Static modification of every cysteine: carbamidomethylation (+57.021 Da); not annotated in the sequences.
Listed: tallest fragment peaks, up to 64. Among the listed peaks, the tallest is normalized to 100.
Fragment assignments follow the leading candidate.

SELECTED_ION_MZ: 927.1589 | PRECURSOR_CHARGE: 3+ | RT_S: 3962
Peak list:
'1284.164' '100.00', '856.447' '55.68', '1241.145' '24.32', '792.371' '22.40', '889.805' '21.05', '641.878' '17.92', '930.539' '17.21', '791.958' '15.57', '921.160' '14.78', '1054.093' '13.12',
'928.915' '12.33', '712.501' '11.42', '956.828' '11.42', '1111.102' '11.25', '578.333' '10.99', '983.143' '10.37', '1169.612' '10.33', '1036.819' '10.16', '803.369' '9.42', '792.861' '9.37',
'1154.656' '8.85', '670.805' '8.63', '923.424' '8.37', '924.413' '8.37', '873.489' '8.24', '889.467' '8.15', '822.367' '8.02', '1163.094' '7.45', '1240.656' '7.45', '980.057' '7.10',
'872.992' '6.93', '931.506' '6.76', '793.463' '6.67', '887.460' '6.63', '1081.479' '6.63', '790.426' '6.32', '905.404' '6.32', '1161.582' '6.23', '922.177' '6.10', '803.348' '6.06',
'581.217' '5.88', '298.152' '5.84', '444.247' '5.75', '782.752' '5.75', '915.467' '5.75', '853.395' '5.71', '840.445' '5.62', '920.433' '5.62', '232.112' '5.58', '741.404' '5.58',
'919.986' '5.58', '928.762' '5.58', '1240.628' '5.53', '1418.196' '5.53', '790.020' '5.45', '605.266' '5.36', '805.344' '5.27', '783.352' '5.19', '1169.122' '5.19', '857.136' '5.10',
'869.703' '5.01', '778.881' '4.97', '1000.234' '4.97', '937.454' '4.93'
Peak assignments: y10 = 1154.656, y11²⁺ = 641.878, y14²⁺ = 872.992, y16²⁺ = 980.057, y18²⁺ = 1111.102, y21²⁺ = 1240.656, y22²⁺ = 1284.164, y22³⁺ = 856.447, y23³⁺ = 889.467, b5 = 444.247, precursor-H2O³⁺ = 921.160, y14²⁺+i = 873.489, y23³⁺+i = 889.805
Top hit: LVSGSDDFTLYLWKPETDKKPLAR (90%)
Modifications: none; Formula: C128H199N31O38; Share of listed intensity explained: 40%; Bonds covered: 9 of 23; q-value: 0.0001; Precursor neutral mass: 2778.455 Da

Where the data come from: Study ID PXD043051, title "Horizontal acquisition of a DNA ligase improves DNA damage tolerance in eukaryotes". Source organism: Adineta vaga. Experimental condition: material: whole animal soluble protein extract. The protein sample was treated with trypsin for digestion. Spectra from timsTOF Pro.